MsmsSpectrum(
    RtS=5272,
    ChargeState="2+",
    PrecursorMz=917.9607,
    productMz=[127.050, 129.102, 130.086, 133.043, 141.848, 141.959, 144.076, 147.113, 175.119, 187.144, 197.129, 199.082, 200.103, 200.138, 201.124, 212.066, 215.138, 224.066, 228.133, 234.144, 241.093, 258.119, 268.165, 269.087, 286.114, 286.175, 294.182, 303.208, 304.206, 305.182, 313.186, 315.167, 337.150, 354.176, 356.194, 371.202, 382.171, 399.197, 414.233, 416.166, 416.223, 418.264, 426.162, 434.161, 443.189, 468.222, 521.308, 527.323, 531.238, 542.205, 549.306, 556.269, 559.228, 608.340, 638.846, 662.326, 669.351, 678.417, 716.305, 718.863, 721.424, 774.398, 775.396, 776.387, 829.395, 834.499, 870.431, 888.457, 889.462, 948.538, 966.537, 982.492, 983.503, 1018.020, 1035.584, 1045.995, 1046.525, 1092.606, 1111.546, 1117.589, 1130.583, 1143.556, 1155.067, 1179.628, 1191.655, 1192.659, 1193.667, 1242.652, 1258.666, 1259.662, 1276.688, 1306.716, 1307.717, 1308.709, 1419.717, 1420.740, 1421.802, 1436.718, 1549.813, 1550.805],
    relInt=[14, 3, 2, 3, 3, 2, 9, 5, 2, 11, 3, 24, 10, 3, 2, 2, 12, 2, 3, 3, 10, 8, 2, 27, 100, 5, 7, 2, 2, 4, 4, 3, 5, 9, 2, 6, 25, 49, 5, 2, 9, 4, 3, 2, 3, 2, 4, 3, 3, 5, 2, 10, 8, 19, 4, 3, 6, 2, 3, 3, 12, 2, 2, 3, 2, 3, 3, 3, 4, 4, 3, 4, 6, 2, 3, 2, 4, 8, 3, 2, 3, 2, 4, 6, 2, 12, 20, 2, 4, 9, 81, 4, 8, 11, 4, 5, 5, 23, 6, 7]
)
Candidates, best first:
1. [+57.0215]-NNLC[+57.0215]PSGSNIISNLFK (prob. 50%)
Observed mass: 1833.907 Da
Annotated peaks: 147.113 (y1), 294.182 (y2), 521.308 (y4), 608.340 (y5), 721.424 (y6), 834.499 (y7), 948.538 (y8), 1035.584 (y9), 1092.606 (y10), 1179.628 (y11), 1276.688 (y12), 638.846 (y12²⁺), 1436.718 (y13), 718.863 (y13²⁺), 1549.813 (y14), 775.396 (y14²⁺), 286.114 (b2), 399.197 (b3), 559.228 (b4), 129.102 (y1-H2O), 130.086 (y1-NH3), 1258.666 (y12-H2O), 1259.662 (y12-NH3), 269.087 (b2-NH3), 382.171 (b3-NH3), 542.205 (b4-NH3), 144.076 (a1), 258.119 (a2), 371.202 (a3), 200.138 (int(NL-CO)), 201.124 (int(IS)), 228.133 (int(NL)), 315.167 (int(SNI)), 443.189 (int(PSGSN)), 556.269 (int(PSGSNI)), 133.043 (imm. C(cam)), 1550.805 (y14 isotope)

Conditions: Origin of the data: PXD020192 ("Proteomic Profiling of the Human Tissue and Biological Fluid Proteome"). This sample is of Homo sapiens origin. Enzymatic digestion was performed using trypsin. Measured on Q Exactive HF (HCD).